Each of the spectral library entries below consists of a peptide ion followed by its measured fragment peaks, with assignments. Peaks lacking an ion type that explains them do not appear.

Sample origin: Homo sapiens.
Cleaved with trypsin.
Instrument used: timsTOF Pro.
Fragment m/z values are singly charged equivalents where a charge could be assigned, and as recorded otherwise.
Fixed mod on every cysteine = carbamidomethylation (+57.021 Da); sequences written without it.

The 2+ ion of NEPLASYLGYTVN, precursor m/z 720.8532
316.155|18 (y3-17)
322.138|21 (int ASY)
341.146|29 (b3)
369.214|17 (int PLAS)
435.224|15 (int LASY)
525.266|65 (b5)
612.304|16 (b6)
666.343|19 (y6)
711.845|24 (p-18(2+))
757.349|32 (b7-18)
775.366|22 (b7)
871.437|21 (b8-17)
888.448|100 (b8)
945.466|93 (b9)
Assignment confidence: 0.99

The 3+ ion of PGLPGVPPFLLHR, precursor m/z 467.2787
245.128|2 (int PF)
251.149|2 (int LH)
295.152|4 (y2-17)
394.246|8 (a5)
408.238|4 (y3-17)
422.238|14 (b5)
425.259|7 (y3)
493.314|21 (a6)
521.310|15 (b6)
538.347|31 (y4)
595.325|2 (int PGVPPF)
685.412|42 (y5)
705.403|5 (int PPFLLH)
765.444|14 (y6-17)
782.468|100 (y6)
862.481|1 (b9)
879.520|59 (y7)
1035.603|1 (y9)
Assignment confidence: 0.99